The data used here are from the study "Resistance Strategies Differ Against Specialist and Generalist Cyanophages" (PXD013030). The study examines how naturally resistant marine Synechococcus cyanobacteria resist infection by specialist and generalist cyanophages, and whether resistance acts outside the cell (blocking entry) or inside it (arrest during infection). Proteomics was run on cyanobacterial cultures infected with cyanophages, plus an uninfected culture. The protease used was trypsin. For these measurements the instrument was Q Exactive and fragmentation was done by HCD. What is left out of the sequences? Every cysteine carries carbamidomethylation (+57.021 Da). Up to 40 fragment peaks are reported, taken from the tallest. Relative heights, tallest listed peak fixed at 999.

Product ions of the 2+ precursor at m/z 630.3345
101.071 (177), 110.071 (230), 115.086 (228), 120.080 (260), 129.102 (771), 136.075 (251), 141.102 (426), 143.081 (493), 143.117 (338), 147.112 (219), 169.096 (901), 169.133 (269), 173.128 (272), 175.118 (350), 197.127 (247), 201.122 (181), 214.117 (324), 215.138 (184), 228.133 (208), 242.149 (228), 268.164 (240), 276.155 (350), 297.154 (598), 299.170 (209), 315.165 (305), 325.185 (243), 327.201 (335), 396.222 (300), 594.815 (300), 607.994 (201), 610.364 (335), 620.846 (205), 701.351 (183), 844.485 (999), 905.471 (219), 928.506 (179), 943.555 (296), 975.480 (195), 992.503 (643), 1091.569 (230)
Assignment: APVSGAAM(ox)GLIKE
Assignment confidence: 85%
Not ruled out: none
PTMs: oxidation on M8
Calculated mass: 1258.6591 Da
Mass error: -3.7 ppm
Bond coverage: 5 of 12
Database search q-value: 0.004
Cleavage: one end was not made by the enzyme
Interpreted peaks: 169.096 = b2 | 992.503 = y10 | 141.102 = a2 | 276.155 = y2 | 315.165 = internal VSGA | 594.815 = y12^2 | 268.164 = b3 | 1091.569 = y11 | 905.471 = y9 | 975.480 = y10-17 | 928.506 = y10-64